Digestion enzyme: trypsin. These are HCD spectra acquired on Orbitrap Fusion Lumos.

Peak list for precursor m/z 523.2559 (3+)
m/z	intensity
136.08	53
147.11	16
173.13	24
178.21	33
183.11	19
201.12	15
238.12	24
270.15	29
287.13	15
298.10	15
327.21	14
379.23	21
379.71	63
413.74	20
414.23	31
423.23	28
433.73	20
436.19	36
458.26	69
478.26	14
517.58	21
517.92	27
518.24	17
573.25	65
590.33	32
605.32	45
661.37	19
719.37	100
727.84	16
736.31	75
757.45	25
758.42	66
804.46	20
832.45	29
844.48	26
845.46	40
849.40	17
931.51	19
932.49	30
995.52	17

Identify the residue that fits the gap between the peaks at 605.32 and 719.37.
Gap of 114.05 observed, consistent with residue mass 114.04 for asparagine (N).

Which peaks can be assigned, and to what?
Y immonium 136.08 | y1+ 147.11 | y4++ 287.13 | int HC(cam) 298.10 | b3+ 327.21 | y3+ 436.19 | b4+ 458.26 | precursor-NH3+++ 517.58 | precursor-NH3+++ isotope 517.92 | y4+ 573.25 | b5+ 605.32 | b6+ 719.37 | y5+ 736.31 | a7+ 804.46 | b7+ 832.45 | y6+ 849.40 | b8+ 995.52

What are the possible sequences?
RLGMFNIYHC(cam)EK
P(correct): 0.99

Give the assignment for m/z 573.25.
The m/z 573.25 peak is y4+, meaning the last 4 residues (HCEK), charge 1+.

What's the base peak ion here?
m/z 719.37 represents b6+, namely the first 6 residues (RLGMFN), charge 1+.

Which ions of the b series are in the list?
b3, b4, b5, b6, b7 and b8.

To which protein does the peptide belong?
Alpha-1-antitrypsin (SERPINA1, F6U0C8), residues 287 to 298 (shared; other genes: 1).